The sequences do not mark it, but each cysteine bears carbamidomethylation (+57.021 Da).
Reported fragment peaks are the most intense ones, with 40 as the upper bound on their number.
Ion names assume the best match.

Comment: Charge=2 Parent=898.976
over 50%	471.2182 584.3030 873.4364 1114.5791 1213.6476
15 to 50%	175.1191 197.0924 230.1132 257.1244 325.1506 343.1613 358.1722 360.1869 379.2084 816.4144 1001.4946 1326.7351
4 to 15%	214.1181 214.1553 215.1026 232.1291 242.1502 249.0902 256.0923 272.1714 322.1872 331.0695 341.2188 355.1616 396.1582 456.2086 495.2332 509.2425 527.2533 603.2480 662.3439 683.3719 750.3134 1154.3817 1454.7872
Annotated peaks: 175.1191 -> y1 +R, 322.1872 -> y2 +F, 379.2084 -> y3 +G, 662.3439 -> y5 +PW, 816.4144 -> y7 +PG, 873.4364 -> y8 +G, 1001.4946 -> y9 +Q, 1114.5791 -> y10 +L, 1213.6476 -> y11 +V, 1326.7351 -> y12 +I, 1454.7872 -> y13 +Q, 215.1026 -> b2 +[Acetyl]-AT, 343.1613 -> b3 +Q, 471.2182 -> b4 +Q, 584.3030 -> b5 +I, 683.3719 -> b6 +V, 197.0924 -> b2-H2O, 325.1506 -> b3-H2O, 214.1553 -> internal QI-CO, 230.1132 -> internal TQ, 242.1502 -> internal QI, 257.1244 -> internal QQ, 341.2188 -> internal QIV, 358.1722 -> internal TQQ, 495.2332 -> internal PGPWG
Peptide matches:
#1 [Acetyl]-ATQQIVLQGPGPWGFR, very high, 99%
Calculated mass: 1795.9370 Da
Share of listed intensity explained: 86%
Bond coverage: 12 of 15
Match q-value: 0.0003
Precursor neutral mass: 1795.937 Da
Order taken from the database: A1-T2, P10-G11, P12-W13

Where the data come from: The material is from Canis lupus familiaris. The sample: strain: adipose-derived mesenchymal stem cells; material: secretome (conditioned culture medium); health: healthy donor; medium: serum-free DMEM low glucose, 48 h; extract: TCA/deoxycholate protein precipitation, trypsin digest. The protease used was trypsin. Instrument for these spectra: Q Exactive Plus.